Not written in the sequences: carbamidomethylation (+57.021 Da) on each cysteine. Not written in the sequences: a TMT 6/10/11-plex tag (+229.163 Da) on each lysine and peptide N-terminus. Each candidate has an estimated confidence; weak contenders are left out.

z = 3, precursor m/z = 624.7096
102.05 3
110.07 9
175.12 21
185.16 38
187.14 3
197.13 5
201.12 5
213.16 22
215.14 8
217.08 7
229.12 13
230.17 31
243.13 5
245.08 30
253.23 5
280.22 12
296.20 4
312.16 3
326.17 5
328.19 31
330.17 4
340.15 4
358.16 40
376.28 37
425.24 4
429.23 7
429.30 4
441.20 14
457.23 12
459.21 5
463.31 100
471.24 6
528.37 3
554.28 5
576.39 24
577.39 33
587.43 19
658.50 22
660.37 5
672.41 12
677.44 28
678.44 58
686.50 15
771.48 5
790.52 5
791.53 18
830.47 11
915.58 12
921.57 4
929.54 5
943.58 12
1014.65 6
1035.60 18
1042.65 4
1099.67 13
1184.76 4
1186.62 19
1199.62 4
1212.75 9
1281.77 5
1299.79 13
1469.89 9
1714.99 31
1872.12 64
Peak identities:
175.12  y1
660.37  y6
830.47  y8
929.54  y9
1186.62  y11
429.23  y12+++
587.43  b1
686.50  b2
943.58  b4
1042.65  b5
1099.67  b6
1212.75  b7
1299.79  b8
1469.89  b10
1281.77  b8-H2O
658.50  a2
915.58  a4
1014.65  a5
1184.76  a7
1872.12  precursor
102.05  Imm-E
230.17  tag ion
Assignment: KVPCVGLSIGVER
Est. probability: 99%
Calculated mass: 1871.1068 Da | Precursor mass error: +0.1 ppm | Bonds covered: 9 of 12 | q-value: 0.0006 | Precursor neutral mass: 1871.107 Da

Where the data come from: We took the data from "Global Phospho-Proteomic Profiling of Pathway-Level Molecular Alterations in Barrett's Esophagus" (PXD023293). The origin of the sample is Homo sapiens. Experimental condition: material: esophageal biopsy; multiplexed: Barrett's esophagus, paired adjacent normal and non-Barrett's control biopsies. Protease: trypsin. Mass spectrometer used: Q Exactive HF-X. These are deconvoluted peaks, so an ion of higher charge, the precursor included, can appear at its 1+ m/z.